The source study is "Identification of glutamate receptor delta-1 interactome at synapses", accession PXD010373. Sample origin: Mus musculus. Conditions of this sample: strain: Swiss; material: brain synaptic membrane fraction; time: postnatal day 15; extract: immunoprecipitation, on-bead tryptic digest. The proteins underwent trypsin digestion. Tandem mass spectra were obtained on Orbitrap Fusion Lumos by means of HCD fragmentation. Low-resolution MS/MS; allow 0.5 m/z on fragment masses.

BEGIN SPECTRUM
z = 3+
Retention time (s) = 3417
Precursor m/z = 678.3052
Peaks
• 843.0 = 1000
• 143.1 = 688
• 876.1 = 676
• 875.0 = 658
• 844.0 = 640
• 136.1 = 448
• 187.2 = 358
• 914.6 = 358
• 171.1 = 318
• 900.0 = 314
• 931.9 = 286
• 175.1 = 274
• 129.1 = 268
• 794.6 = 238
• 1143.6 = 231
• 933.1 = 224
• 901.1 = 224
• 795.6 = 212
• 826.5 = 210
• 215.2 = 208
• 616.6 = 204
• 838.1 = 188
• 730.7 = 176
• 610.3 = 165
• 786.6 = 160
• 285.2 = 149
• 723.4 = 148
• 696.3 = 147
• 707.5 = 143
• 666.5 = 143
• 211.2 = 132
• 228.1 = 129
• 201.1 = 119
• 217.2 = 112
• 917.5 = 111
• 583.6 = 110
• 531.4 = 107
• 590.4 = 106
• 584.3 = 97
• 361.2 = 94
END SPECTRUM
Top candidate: GLNPFERDSMYSQM[Oxidation]WR
Confidence: 0.50
Also possible: GLNPFERDSM[Oxidation]YSQMWR (prob. 0.40)
Organism: Mus musculus | Precursor neutral mass: 2031.894 Da
Peak labels (first sequence):
- a2, 143.1
- y13²⁺, 875.0
- imm. Y, 136.1
- b2, 171.1
- y14²⁺, 931.9
- y1, 175.1
- y12²⁺, 826.5
- y9²⁺, 610.3
- b3, 285.2
- y5, 723.4
- y13³⁺, 583.6
- y2, 361.2